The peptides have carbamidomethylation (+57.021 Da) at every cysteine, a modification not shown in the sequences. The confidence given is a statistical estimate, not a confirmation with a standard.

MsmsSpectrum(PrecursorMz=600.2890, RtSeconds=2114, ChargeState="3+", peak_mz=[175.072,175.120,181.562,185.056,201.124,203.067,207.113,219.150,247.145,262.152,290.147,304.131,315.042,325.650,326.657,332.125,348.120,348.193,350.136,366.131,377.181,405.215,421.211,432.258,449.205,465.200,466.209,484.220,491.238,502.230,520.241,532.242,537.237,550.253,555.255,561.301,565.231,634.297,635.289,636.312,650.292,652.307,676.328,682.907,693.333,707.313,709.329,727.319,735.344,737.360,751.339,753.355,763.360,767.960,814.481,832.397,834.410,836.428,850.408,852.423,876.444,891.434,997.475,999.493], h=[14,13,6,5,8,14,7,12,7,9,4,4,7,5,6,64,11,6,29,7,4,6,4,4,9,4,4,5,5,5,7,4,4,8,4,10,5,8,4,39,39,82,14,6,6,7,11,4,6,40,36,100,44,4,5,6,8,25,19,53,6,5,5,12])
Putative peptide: SFK(ac)STESNISDEK(ac)SR (40%)
Peak annotations:
y_1: 175.12
a_2: 207.11
y_2: 262.15
b_3: 405.22
y_3: 432.26
y_4: 561.30
y_5: 676.33
y_6: 763.36
y_7: 876.44

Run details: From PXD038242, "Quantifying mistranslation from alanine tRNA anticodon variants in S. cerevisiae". Sample organism: Saccharomyces cerevisiae. Sample conditions: material: cells; medium: medium lacking leucine and uracil. Proteins were digested with trypsin. Run on Orbitrap Eclipse, fragmented with HCD.